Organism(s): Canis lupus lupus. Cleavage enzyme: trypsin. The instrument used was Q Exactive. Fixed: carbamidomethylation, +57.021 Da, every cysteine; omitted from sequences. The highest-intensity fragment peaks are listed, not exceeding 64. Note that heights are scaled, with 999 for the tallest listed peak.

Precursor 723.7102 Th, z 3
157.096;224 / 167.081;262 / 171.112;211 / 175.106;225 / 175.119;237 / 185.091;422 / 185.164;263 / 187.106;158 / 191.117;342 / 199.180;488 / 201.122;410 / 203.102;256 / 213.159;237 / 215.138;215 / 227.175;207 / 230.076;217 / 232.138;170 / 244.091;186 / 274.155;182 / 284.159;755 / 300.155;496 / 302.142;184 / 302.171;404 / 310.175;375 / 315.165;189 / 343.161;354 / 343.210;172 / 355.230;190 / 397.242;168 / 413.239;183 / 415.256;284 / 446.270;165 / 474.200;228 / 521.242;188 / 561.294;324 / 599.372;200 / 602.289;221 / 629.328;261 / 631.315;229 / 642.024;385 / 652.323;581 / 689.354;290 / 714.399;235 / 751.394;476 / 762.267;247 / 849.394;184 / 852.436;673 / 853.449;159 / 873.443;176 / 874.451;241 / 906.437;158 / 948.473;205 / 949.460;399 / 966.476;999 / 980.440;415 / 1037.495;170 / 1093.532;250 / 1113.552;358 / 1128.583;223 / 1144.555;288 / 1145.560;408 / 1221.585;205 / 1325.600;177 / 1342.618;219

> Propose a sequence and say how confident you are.
1. TTVLLADINDFNTVNEVYK [99%]

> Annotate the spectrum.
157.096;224 [unknown] / 167.081;262 [unknown] / 171.112;211 [unknown] / 175.106;225 [a2] / 175.119;237 [unknown] / 185.091;422 [b2-H2O] / 185.164;263 [unknown] / 187.106;158 [unknown] / 191.117;342 [unknown] / 199.180;488 [unknown] / 201.122;410 [unknown] / 203.102;256 [b2] / 213.159;237 [unknown] / 215.138;215 [unknown] / 227.175;207 [unknown] / 230.076;217 [unknown] / 232.138;170 [unknown] / 244.091;186 [unknown] / 274.155;182 [unknown] / 284.159;755 [b3-H2O] / 300.155;496 [LAD internal] / 302.142;184 [unknown] / 302.171;404 [b3] / 310.175;375 [y2] / 315.165;189 [NTV internal] / 343.161;354 [DIN internal] / 343.210;172 [unknown] / 355.230;190 [unknown] / 397.242;168 [b4-H2O] / 413.239;183 [LLAD internal] / 415.256;284 [b4] / 446.270;165 [unknown] / 474.200;228 [unknown] / 521.242;188 [unknown] / 561.294;324 [unknown] / 599.372;200 [b6] / 602.289;221 [unknown] / 629.328;261 [unknown] / 631.315;229 [unknown] / 642.024;385 [unknown] / 652.323;581 [y5] / 689.354;290 [unknown] / 714.399;235 [b7] / 751.394;476 [y6] / 762.267;247 [unknown] / 849.394;184 [unknown] / 852.436;673 [y7] / 853.449;159 [unknown] / 873.443;176 [unknown] / 874.451;241 [unknown] / 906.437;158 [unknown] / 948.473;205 [y8-H2O] / 949.460;399 [y8-NH3] / 966.476;999 [y8] / 980.440;415 [unknown] / 1037.495;170 [unknown] / 1093.532;250 [unknown] / 1113.552;358 [y9] / 1128.583;223 [unknown] / 1144.555;288 [unknown] / 1145.560;408 [unknown] / 1221.585;205 [unknown] / 1325.600;177 [y11-NH3] / 1342.618;219 [y11]

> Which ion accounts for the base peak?
m/z 966.476 is due to y8, that is, the last 8 residues (NTVNEVYK), charge 1+.

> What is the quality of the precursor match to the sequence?
Calculated m/z: 723.7073; error: +4.0 ppm.